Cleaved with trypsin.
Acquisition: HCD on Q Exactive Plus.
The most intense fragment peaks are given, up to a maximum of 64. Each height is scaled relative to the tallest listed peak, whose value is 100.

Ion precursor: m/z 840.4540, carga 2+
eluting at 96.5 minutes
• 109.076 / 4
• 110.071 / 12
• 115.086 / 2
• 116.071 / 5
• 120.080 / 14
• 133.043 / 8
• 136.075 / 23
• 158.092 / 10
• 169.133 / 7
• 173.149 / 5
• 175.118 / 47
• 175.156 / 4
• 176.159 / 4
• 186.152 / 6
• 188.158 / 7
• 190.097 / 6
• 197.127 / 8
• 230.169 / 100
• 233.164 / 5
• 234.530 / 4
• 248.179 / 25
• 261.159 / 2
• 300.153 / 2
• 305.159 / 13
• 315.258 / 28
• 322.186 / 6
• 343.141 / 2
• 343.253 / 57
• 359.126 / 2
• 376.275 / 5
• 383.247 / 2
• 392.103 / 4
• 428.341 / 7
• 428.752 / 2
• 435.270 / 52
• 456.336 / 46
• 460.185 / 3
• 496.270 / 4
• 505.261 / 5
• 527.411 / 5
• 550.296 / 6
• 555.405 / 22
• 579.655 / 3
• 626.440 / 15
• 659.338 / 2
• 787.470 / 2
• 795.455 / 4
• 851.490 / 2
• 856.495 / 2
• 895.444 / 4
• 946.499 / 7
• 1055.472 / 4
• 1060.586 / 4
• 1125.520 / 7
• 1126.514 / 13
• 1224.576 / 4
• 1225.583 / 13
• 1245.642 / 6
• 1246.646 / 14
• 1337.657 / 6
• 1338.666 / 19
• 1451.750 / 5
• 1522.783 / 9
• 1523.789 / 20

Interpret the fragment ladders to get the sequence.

Precursor record: m/z 840.4540 | charge 2+ | neutral mass 1678.893 Da.

Series: y; read from: C-terminus; start: water plus a proton (19.018):
y1 175.118: +156.100 = R
y2 322.186: +147.068 = F
y3 435.270: +113.084 = L/I
y4 550.296: +115.026 = D
y? 1125.520: +575.224 = a gap of unknown composition
y? 1224.576: +99.056 = V
y? 1337.657: +113.081 = L/I
Gap from the last y ion to MH+: 342.24 = L/I with the terminal +229.16

b ions read from the N-terminal end; the starting point is a proton (1.007):
b1 343.253: +342.246 = L/I with the terminal +229.16
b2 456.336: +113.083 = L/I
b3 555.405: +99.069 = V
b4 626.440: +71.035 = A
b6 946.499: +320.059 = perhaps C(+57.02) + C(+57.02)
b? 1245.642: +299.143 = a gap of unknown composition
Remainder from the last b ion to MH+ minus water: 416.25 = a gap of unknown composition

The complement of y 550.296 lies 184.11 from b 946.499: a gap that fits A + L/I (order open)

These singly charged ions give only part of the sequence: [TMT6plex]-LLVA{320.059}{184.11}DLFR. L is written for L/I.

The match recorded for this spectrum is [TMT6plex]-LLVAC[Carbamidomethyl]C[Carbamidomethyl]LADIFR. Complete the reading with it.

320.059 = C[Carbamidomethyl]C[Carbamidomethyl] (calculated 320.061)
184.11 = LA (calculated 184.121)
Its calculated mass is 1678.910 Da, and the precursor gives 1678.893.

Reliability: strong
Peaks accounted for: 175.118 -> y1, 322.186 -> y2, 435.270 -> y3, 550.296 -> y4, 1125.520 -> y9, 1224.576 -> y10, 1337.657 -> y11, 343.253 -> b1, 456.336 -> b2, 555.405 -> b3, 626.440 -> b4, 946.499 -> b6, 1245.642 -> b9, 158.092 -> y1-NH3, 305.159 -> y2-NH3, 315.258 -> a1, 428.341 -> a2, 527.411 -> a3, 233.164 -> int. IF-CO, 261.159 -> int. IF, 300.153 -> int. LAD, 392.103 -> int. AC[Carbamidomethyl]C[Carbamidomethyl], 460.185 -> int. C[Carbamidomethyl]LAD, 120.080 -> imm(F), 133.043 -> imm(C(cam)), 230.169 -> intact tag